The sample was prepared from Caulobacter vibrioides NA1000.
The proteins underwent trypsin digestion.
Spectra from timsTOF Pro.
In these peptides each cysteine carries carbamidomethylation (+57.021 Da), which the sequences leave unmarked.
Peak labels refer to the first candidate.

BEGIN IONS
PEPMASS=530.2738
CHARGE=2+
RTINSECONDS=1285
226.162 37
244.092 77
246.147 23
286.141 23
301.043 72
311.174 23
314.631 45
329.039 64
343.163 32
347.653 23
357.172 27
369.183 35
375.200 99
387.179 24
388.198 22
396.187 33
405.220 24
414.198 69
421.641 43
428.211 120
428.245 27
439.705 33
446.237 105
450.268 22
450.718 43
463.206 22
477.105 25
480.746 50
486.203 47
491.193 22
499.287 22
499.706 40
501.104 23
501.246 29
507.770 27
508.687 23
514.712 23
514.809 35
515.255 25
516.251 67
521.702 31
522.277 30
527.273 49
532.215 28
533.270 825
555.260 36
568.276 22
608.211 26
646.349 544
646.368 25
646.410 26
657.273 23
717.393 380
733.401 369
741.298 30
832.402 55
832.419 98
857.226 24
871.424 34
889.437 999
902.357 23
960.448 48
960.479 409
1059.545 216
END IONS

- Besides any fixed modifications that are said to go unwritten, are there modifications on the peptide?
  No.

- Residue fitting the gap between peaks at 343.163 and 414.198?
  The spacing of 71.035 matches alanine (A), whose residue mass is 71.037.

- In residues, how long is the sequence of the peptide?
  Number of residues: 11.

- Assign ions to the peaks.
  [(244.09, "int(AGD)"), (343.16, "b4"), (375.20, "y3"), (396.19, "b5-H2O"), (414.20, "b5"), (446.24, "y4"), (480.75, "y10 2+"), (515.26, "y5-H2O"), (516.25, "y5-NH3"), (533.27, "y5"), (646.35, "y6"), (717.39, "y7"), (832.42, "y8"), (871.42, "y9-H2O"), (889.44, "y9"), (960.48, "y10"), (1059.55, "parent")]

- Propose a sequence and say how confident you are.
  * VAGDALSAAER, probability 99%

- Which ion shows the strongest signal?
  m/z 889.437 is y9: the last 9 residues (GDALSAAER), charge 1+.